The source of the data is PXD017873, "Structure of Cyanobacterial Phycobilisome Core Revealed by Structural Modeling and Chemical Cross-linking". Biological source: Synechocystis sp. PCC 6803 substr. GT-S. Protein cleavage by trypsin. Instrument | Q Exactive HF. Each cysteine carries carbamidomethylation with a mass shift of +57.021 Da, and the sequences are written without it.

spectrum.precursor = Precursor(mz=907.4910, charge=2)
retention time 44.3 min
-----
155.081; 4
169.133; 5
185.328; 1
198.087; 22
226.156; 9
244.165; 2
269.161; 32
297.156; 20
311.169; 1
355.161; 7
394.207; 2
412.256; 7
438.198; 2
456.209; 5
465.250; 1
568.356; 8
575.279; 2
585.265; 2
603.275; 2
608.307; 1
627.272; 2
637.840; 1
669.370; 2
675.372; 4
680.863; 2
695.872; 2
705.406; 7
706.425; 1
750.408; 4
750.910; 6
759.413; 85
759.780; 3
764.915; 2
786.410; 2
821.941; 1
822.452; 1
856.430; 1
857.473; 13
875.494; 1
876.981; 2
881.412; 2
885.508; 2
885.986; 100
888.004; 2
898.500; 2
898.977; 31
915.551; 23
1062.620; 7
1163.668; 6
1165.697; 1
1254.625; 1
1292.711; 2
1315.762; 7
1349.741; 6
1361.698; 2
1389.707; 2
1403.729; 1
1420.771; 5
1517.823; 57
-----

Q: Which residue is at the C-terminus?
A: K = lysine.

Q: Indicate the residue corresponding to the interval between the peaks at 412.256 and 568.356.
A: The separation is 156.100, consistent with arginine (R) at residue mass 156.101.

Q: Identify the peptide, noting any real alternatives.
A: [+43.0058]-GPVPAGETFPIHRPAPK 0.85

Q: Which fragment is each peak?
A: 244.17 = y2 | 412.26 = y4 | 568.36 = y5 | 915.55 = y8 | 1062.62 = y9 | 1163.67 = y10 | 1292.71 = y11 | 1349.74 = y12 | 675.37 = y12 2+ | 1420.77 = y13 | 1517.82 = y14 | 759.41 = y14 2+ | 857.47 = y16 2+ | 198.09 = b2 | 297.16 = b3 | 394.21 = b4 | 465.25 = b5 | 226.16 = y2-H2O | 750.41 = y14-H2O 2+ | 881.41 = b9-H2O | 269.16 = a3 | 898.98 = p-NH3 2+ | 355.16 = internal-PAGE | 456.21 = internal-PAGET | 603.28 = internal-PAGETF | 750.91 = y14-H2O 2+ M+1

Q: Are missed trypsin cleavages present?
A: No missed sites.

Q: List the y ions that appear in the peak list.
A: y2, y4, y5, y8, y9, y10, y11, y12, y13, y14 and y16.

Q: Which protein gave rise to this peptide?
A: ATP synthase subunit beta (atpD, P26527), residues 112 to 128.

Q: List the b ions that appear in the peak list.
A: b2, b3, b4 and b5.